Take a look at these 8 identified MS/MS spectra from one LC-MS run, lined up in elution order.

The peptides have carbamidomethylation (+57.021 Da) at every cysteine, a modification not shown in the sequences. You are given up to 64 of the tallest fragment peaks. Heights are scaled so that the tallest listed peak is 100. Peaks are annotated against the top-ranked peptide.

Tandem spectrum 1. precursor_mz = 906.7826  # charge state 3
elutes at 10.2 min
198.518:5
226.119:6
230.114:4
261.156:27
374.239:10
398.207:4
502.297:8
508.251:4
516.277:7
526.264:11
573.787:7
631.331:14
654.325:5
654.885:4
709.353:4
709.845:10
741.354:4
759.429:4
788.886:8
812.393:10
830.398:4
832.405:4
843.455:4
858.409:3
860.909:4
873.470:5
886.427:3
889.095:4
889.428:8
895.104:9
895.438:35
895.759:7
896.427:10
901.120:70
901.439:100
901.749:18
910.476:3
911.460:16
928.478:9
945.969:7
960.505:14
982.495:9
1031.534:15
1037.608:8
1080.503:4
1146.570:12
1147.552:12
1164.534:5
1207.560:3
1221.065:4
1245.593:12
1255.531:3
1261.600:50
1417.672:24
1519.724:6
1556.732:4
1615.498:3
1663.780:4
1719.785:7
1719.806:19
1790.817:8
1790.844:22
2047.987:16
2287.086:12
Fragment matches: y2 261.16 | y3 374.24 | y4 502.30 | y5 631.33 | y6 759.43 | y7 873.47 | y8 960.51 | y9 1031.53 | y9 2+ 516.28 | y10 1146.57 | y10 2+ 573.79 | y11 1261.60 | y13 1417.67 | y13 2+ 709.35 | y17 1719.81 | y18 1790.84 | y21 2047.99 | b2 230.11 | b9 928.48 | y23-NH3 2287.09 | b4-NH3 398.21 | b5-NH3 526.26 | b6-NH3 654.33 | b7-NH3 741.35 | b8-NH3 812.39 | b9-H2O 910.48 | b9-NH3 911.46 | b10-NH3 982.50 | b24-NH3 2+ 1164.53 | b25-NH3 2+ 1221.07 | precursor-NH3 3+ 901.12
Peptide candidates:
  QTGKQQSAVAGSGTGVDDASNKEQINK, probability 0.99
Elemental formula: C109H184N36O45 | Calculated mass: 2717.3216 Da | Backbone bonds with an ion: 15 of 26

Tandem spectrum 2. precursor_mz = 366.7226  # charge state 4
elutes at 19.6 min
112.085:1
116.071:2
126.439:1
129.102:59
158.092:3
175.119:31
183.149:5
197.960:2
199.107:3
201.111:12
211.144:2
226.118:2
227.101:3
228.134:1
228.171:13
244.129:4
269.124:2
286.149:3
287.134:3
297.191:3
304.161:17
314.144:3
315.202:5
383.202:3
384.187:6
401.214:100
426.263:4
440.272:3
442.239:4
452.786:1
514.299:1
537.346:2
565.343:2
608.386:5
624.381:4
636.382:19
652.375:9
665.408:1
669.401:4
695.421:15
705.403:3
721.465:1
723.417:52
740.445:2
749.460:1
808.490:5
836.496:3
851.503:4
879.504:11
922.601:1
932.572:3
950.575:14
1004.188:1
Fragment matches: y1 175.12 | y2 304.16 | y3 401.21 | y3 2+ 201.11 | y4 514.30 | b2 228.17 | b3 315.20 | b6 669.40 | b8 2+ 440.27 | b9 950.58 | y1-NH3 158.09 | y2-H2O 286.15 | y2-NH3 287.13 | y3-H2O 383.20 | y3-NH3 384.19 | b2-NH3 211.14 | b3-H2O 297.19 | b6-NH3 652.38 | b9-H2O 932.57 | b12-H2O 2+ 636.38 | int PT 199.11 | int PE 227.10 | int SPTR 442.24 | int PTRPI 565.34
Peptide candidates:
  VKSPTRPIALPER, probability 0.98
Elemental formula: C65H114N20O18 | Calculated mass: 1462.8620 Da | Backbone bonds with an ion: 8 of 12

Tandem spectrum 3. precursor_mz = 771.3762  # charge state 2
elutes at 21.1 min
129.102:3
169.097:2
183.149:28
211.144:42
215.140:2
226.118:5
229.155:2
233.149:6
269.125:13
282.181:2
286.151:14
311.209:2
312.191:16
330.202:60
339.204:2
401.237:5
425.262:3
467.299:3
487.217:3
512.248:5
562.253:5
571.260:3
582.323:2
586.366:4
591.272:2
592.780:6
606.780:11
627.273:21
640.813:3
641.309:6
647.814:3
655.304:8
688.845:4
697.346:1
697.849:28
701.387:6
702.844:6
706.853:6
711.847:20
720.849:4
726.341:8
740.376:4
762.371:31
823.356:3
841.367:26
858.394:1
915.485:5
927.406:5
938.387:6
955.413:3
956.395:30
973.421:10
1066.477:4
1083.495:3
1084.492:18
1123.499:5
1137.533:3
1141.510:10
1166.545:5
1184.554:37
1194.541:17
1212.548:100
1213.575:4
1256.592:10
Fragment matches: y2 233.15 | y3 330.20 | y4 401.24 | y7 701.39 | y9 915.49 | y12 1256.59 | y13 2+ 706.85 | b2 286.15 | b4 512.25 | b5 627.27 | b6 726.34 | b7 841.37 | b8 956.40 | b9 1084.49 | b10 1141.51 | b10 2+ 571.26 | b11 1212.55 | b11 2+ 606.78 | b12 2+ 655.30 | b13 2+ 711.85 | y2-H2O 215.14 | y3-H2O 312.19 | y13-H2O 2+ 697.85 | b2-NH3 269.13 | b7-H2O 823.36 | b8-H2O 938.39 | b9-H2O 1066.48 | b10-H2O 1123.50 | b10-H2O 2+ 562.25 | b11-H2O 1194.54 | b13-H2O 2+ 702.84 | a11 1184.55 | precursor-H2O 2+ 762.37 | int AP 169.10 | int PL-CO 183.15 | int PL 211.14 | int GAP 226.12 | int APL 282.18 | int GAPL 339.20
Peptide candidates:
  ERPEDVDDKGAPLT, probability 0.99
Elemental formula: C64H104N18O26 | Calculated mass: 1540.7369 Da | Backbone bonds with an ion: 12 of 13

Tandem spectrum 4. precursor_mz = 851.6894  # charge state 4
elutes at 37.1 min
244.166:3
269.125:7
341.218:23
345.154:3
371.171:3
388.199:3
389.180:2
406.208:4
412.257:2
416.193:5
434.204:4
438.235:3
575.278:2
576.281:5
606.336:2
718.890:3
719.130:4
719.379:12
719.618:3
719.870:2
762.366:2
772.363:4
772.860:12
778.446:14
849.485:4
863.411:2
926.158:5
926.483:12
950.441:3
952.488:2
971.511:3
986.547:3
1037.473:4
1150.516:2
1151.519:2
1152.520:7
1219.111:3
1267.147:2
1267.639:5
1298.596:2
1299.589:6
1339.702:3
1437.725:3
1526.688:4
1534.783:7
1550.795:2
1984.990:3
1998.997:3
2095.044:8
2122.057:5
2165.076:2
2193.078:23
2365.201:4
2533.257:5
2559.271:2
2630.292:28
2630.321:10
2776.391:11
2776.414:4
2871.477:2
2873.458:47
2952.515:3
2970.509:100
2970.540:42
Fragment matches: y2 244.17 | y3 341.22 | y4 412.26 | y8 778.45 | y9 849.49 | y10 986.55 | y13 1339.70 | y14 2+ 718.89 | y16 1550.80 | y26 2365.20 | y30 2776.41 | y30 3+ 926.16 | y31 2873.46 | y32 2970.54 | b5 434.20 | y32-H2O 2952.52 | b4-H2O 345.15 | b5-H2O 416.19 | a5 406.21 | int PGGG 269.13 | int PPTAA 438.24 | int PPPASR 606.34
Peptide candidates:
  AGFSAPPPASRPPGGGPPPSAGGPPQQHAPPTAAPPK, probability 0.90
Elemental formula: C153H231N45O44 | Calculated mass: 3402.7222 Da | Backbone bonds with an ion: 13 of 36

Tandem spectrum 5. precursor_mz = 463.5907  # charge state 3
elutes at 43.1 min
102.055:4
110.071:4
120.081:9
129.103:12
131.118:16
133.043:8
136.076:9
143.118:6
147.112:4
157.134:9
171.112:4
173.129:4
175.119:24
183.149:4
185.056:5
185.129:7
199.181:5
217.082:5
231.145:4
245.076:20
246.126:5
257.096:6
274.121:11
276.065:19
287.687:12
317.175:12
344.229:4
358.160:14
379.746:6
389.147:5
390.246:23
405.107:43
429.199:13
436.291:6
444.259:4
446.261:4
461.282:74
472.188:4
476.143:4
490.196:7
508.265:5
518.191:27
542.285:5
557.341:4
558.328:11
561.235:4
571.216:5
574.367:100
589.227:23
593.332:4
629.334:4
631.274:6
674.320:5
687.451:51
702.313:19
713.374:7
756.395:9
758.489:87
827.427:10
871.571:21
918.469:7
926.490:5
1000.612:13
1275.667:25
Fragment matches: y1 175.12 | y3 390.25 | y4 461.28 | y4 2+ 231.15 | y5 574.37 | y5 2+ 287.69 | y6 687.45 | y6 2+ 344.23 | y7 758.49 | y7 2+ 379.75 | y8 871.57 | y8 2+ 436.29 | y9 1000.61 | y10 2+ 558.33 | y11 1275.67 | b2 274.12 | b3 389.15 | b4 518.19 | b5 631.27 | b6 702.31 | y4-NH3 444.26 | y5-NH3 557.34 | y11-H2O 2+ 629.33 | a2 246.13 | a4 490.20 | a6 674.32 | int IA-CO 157.13 | int IA 185.13 | int DE-CO 217.08 | int DE 245.08 | int CD 276.07 | int DEI 358.16 | int CDE 405.11 | int DEIA 429.20 | imm E 102.06 | imm C(cam) 133.04
Peptide candidates:
  ICDEIAIIASKR, probability 0.99
Elemental formula: C59H105N17O19S | Calculated mass: 1387.7493 Da | Backbone bonds with an ion: 10 of 11

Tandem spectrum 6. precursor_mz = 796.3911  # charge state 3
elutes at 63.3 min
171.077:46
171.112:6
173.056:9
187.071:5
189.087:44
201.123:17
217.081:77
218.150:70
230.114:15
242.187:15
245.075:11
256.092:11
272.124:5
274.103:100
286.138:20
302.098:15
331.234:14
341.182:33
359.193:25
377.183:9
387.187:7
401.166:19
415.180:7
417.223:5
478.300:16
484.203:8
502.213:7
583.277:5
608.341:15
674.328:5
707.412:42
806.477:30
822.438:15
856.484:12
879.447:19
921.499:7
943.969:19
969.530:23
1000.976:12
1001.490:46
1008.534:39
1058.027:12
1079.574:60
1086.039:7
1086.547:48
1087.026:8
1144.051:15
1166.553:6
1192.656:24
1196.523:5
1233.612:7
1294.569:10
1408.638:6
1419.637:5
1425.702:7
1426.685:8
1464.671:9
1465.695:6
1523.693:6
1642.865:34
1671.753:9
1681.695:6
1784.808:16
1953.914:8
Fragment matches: y2 218.15 | y3 331.23 | y4 478.30 | y6 707.41 | y7 806.48 | y8 969.53 | y13 1642.87 | y16 2+ 1000.98 | y18 2+ 1086.04 | b2 217.08 | b3 274.10 | b4 387.19 | b5 502.21 | y2-NH3 201.12 | b3-H2O 256.09 | b5-H2O 484.20 | a2 189.09 | a4 359.19 | int GL 171.11 | int DG 173.06 | int TQ 230.11 | int IK 242.19 | int DE 245.08 | int DGL 286.14 | int TQF 377.18 | int GLDE 415.18 | int PYR 417.22 | int PYRQE 674.33
Peptide candidates:
  TDGLDENPYRQEYVTQFIKA, probability 0.99
Elemental formula: C106H159N27O36 | Calculated mass: 2386.1441 Da | Backbone bonds with an ion: 11 of 19
Likely also present: VDGEIASDVVYNAIK, 2+, precursor 796.91. Ions: b3 272.12 | b4 401.17 | y5 608.34 | y8 921.50 | y9 1008.53 | y10 1079.57 | y11 1192.66

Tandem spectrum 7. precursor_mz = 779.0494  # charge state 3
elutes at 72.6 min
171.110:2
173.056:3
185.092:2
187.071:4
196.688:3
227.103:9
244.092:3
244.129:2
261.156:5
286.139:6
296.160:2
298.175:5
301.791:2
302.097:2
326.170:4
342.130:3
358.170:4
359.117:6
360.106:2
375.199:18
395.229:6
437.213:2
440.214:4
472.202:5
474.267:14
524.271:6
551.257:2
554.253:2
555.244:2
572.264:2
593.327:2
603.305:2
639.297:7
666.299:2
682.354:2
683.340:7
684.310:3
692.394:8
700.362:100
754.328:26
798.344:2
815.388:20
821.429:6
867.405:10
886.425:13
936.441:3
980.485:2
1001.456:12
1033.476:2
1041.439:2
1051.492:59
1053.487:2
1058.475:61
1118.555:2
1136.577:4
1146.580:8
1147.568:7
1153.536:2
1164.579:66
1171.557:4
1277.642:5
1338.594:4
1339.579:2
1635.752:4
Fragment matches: y2 261.16 | y3 375.20 | y4 474.27 | y5 603.31 | y6 700.36 | y7 815.39 | y8 886.43 | y9 1001.46 | y10 1058.48 | y11 1171.56 | b2 185.09 | b3 298.18 | b4 395.23 | b6 593.33 | b7 692.39 | b10 1051.49 | b11 1164.58 | y2-NH3 244.13 | y3-NH3 358.17 | y6-H2O 682.35 | y6-NH3 683.34 | y10-NH3 1041.44 | y11-H2O 1153.54 | b10-H2O 1033.48 | a11 1136.58 | int GD 173.06 | int DA 187.07 | int PE 227.10 | int GDA 244.09 | int LGD 286.14 | int PPT 296.16 | int DAD 302.10 | int PEV 326.17 | int DPE 342.13 | int GDAD 359.12 | int EDD 360.11 | int PEVN 440.21 | int PPTVE 524.27 | int PEVNN 554.25 | int PPTVED 639.30
Peptide candidates:
  SPLPPTVEDDLLGDADPEVNNK, probability 0.99
Elemental formula: C100H159N25O39 | Calculated mass: 2334.1227 Da | Backbone bonds with an ion: 16 of 21

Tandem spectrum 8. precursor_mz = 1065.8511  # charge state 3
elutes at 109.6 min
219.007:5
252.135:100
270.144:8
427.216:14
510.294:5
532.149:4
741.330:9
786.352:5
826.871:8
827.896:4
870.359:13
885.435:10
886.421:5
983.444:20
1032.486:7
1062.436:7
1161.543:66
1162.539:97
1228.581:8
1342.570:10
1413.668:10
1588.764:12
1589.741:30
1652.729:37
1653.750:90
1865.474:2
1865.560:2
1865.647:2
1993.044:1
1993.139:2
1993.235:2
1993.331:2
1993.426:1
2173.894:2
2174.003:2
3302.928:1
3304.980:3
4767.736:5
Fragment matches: y6 741.33 | y7 870.36 | y8 983.44 | y14 2+ 826.87 | b5 510.29 | b9 885.44 | b10 1032.49 | b11 1161.54 | y14-CH4SO 1588.76 | b14-NH3 1413.67 | int PAT-H2O 252.14 | int PAT 270.14 | int PTLD 427.22
Peptide candidates:
  VPAELSSSNFEPATIPTLDGWIESLM[Oxidation]SCK, probability 0.90
Elemental formula: C140H219N33O48S2 | Calculated mass: 3194.5152 Da | Backbone bonds with an ion: 8 of 28

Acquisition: Sampled organism(s): Sordaria macrospora. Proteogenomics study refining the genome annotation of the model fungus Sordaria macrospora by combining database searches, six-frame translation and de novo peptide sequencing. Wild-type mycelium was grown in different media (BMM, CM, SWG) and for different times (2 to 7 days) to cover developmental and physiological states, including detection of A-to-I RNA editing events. Proteolysis: trypsin.